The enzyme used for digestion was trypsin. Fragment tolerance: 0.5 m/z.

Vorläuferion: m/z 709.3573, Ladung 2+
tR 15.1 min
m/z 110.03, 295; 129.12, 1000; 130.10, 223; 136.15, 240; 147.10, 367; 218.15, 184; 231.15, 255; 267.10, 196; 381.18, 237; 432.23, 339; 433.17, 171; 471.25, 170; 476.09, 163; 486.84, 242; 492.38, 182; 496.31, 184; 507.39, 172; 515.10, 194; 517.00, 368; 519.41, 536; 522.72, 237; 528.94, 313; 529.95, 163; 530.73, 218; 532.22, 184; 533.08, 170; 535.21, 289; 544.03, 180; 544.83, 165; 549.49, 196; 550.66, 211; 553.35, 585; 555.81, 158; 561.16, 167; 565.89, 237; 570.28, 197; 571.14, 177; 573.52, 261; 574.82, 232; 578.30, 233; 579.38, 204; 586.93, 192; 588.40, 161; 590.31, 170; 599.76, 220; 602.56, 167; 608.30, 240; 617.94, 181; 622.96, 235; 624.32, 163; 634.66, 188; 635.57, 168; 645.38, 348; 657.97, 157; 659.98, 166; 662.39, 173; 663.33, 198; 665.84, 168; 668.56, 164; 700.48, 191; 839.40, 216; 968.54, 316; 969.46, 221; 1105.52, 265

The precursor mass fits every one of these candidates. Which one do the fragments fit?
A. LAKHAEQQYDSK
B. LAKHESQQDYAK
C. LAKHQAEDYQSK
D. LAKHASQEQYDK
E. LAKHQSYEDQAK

B
Compare the matched b and y ions: 5 for A, 11 for B, 6 for C, 7 for D and 8 for E.

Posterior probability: 99%
Matched peaks: y1 +K 147.10, y2 +A 218.15, y3 +Y 381.18, y4 +D 496.31, y5 +Q 624.32, y7 +SQ 839.40, y8 +E 968.54, y9 +H 1105.52, y9 2+ 553.35, b9 2+ 519.41, y1-H2O 129.12, b4-H2O 432.23, precursor-H2O 2+ 700.48, immonium H 110.03, immonium Y 136.15, y8 isotope 969.46